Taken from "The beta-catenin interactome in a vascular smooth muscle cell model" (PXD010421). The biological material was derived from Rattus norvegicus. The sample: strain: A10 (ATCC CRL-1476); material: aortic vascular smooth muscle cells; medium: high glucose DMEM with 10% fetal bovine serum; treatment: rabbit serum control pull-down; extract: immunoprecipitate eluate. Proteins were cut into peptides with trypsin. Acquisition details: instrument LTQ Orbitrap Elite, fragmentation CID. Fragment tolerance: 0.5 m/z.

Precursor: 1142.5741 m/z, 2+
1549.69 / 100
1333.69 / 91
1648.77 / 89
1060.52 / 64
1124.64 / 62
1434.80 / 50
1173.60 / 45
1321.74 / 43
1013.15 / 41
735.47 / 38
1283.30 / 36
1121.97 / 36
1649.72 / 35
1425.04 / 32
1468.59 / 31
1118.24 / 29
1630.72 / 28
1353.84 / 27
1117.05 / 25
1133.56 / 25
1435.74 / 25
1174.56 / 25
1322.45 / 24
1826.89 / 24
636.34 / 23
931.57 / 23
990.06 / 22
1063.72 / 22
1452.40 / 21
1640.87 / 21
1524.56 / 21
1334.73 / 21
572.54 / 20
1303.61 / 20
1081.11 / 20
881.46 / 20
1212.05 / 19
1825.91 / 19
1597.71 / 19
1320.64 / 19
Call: IFLYVVDTC[+57.0215]IEDEDLQALK (confidence 0.99)
Theoretical neutral mass: 2283.1345 Da | Precursor error: -0.4 ppm | Share of listed intensity explained: 59% | Bond coverage: 11 of 18 | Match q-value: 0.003 | Protein's organism: Rattus norvegicus | Peptide ends: one end was not made by the enzyme
Peak identities: 1549.69 -> y13; 1333.69 -> y11; 1648.77 -> y14; 1060.52 -> y9; 1434.80 -> y12; 1173.60 -> y10; 735.47 -> b6; 1649.72 -> y14 M+1; 1468.59 -> b12; 1630.72 -> y14-H2O; 1133.56 -> precursor-H2O^2; 1435.74 -> y12 M+1; 1174.56 -> y10 M+1; 1826.89 -> b15 M+1; 636.34 -> b5; 931.57 -> y8; 1334.73 -> y11 M+1; 572.54 -> y5; 1825.91 -> b15; 1597.71 -> b13